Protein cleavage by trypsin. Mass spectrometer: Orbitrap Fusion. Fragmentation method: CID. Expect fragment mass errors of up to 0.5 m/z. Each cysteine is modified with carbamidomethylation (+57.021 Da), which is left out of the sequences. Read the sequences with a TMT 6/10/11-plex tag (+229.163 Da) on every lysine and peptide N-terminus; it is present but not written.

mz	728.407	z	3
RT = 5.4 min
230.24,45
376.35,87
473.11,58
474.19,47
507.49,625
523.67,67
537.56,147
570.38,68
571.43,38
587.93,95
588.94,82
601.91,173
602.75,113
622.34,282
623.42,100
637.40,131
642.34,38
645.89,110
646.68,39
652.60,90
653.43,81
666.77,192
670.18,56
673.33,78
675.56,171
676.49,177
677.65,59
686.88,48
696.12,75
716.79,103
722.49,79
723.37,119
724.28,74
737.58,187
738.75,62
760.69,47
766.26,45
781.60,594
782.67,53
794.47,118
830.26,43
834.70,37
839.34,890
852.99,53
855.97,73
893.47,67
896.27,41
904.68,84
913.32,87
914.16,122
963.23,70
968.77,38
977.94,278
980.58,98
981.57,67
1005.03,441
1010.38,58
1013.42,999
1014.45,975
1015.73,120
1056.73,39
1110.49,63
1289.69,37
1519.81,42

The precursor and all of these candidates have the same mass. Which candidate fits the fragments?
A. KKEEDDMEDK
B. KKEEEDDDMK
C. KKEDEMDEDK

Option B, KKEEEDDDMK. The b and y ions that match come to 9 for A, 14 for B and 6 for C.

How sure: 99%
Annotation: y1 376.35; b2^2 473.11; y2 507.49; b3^2 537.56; b4^2 601.91; y3 622.34; y3+i 623.42; b5^2 666.77; y4 737.58; y4+i 738.75; b7^2 781.60; b8-H2O^2 830.26; b8^2 839.34; b9^2 904.68; y7 1110.49